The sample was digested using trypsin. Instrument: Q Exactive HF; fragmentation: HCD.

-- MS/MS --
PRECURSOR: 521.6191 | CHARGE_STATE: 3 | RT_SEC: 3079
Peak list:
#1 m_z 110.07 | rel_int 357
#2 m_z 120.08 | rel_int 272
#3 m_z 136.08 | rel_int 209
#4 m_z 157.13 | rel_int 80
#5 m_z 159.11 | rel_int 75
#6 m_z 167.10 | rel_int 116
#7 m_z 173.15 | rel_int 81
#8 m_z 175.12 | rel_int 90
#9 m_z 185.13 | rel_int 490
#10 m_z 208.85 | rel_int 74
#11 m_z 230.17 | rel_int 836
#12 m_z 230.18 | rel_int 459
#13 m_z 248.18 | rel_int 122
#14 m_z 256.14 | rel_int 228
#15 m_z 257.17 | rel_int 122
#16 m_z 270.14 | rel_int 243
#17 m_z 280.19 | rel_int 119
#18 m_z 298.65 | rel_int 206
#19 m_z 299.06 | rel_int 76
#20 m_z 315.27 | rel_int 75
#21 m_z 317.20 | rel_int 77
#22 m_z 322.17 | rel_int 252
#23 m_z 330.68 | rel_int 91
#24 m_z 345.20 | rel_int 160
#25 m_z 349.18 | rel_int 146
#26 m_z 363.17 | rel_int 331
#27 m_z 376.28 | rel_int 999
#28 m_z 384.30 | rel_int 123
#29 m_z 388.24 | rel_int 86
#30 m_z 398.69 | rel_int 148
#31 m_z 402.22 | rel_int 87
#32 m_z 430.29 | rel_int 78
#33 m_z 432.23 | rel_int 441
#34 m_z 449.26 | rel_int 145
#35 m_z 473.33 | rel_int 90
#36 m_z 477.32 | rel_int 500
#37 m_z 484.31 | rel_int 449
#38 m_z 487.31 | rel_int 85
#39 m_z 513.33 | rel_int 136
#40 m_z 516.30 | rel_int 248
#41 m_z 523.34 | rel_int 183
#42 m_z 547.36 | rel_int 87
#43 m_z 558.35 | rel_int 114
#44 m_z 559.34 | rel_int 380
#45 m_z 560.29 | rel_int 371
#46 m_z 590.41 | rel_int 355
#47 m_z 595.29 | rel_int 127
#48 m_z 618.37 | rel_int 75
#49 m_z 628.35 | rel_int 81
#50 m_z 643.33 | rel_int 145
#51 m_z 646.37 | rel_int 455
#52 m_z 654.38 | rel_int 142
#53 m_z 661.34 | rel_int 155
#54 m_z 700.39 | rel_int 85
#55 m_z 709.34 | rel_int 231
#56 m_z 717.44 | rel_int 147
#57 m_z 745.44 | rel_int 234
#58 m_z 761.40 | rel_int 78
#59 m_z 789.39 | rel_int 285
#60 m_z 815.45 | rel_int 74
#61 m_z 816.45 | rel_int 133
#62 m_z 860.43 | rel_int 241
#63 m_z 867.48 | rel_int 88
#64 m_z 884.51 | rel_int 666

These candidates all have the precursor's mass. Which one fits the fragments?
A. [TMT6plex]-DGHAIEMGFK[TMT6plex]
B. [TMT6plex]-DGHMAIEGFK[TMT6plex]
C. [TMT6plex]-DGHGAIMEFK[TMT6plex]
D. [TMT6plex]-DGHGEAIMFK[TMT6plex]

Pick D, [TMT6plex]-DGHGEAIMFK[TMT6plex].

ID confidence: 0.99
Peak annotations:
- 110.07: imm H
- 120.08: imm F
- 230.17: whole tag
- 270.14: b3^2+
- 298.65: b4^2+
- 317.20: a1
- 345.20: b1
- 363.17: b5^2+
- 376.28: y1
- 398.69: b6^2+
- 402.22: b2
- 523.34: y2
- 654.38: y3